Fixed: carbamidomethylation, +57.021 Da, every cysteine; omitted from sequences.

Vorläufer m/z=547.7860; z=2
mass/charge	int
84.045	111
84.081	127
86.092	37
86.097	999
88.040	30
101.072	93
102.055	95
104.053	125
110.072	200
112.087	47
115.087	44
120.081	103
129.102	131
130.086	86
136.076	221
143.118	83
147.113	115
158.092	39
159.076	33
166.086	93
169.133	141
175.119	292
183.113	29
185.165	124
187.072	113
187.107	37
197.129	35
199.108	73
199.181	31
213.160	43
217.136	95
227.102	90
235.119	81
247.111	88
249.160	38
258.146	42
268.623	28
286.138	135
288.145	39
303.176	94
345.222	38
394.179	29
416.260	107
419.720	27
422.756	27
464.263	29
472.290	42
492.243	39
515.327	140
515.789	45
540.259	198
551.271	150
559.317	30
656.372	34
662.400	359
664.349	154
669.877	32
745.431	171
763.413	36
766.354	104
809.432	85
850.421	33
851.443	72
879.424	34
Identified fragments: 84.05 is imm(Q-NH3), 86.10 is imm(L/I), 88.04 is imm(D), 101.07 is imm(Q), 104.05 is imm(M), 112.09 is imm(R-NH3), 120.08 is imm(F), 158.09 is y1-NH3, 159.08 is a2, 175.12 is y1, 185.17 is VI-CO internal, 187.07 is b2, 213.16 is VI internal, 247.11 is VM[Oxidation] internal, 258.15 is a3, 286.14 is b3, 303.18 is y2, 394.18 is VM[Oxidation]F internal, 416.26 is y3, 515.33 is y4, 515.79 is precursor-CH4SO^2, 662.40 is y5, 745.43 is y6-CH4SO, 809.43 is y6
ID: ADVM[Oxidation]FVIQR (99%)
Calculated monoisotopic mass: 1093.5590 Da | Precursor error: -1.4 ppm | Share of listed intensity explained: 53% | Source protein: Cobaltochelatase subunit CobS (Pden_2189, A1B437) | Position in protein: 144-152 | Precursor neutral mass: 1093.557 Da
Likely interfering peptide: HPAAYPELVITSSEK, 3+, precursor 547.95. Ions: 147.11 is y1, 235.12 is b2, 540.26 is b5, 664.35 is y6, 763.41 is y7, 766.35 is b7

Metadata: Species of origin: Paracoccus denitrificans PD1222. The peptides result from digestion with trypsin. Instrument of acquisition: Q Exactive.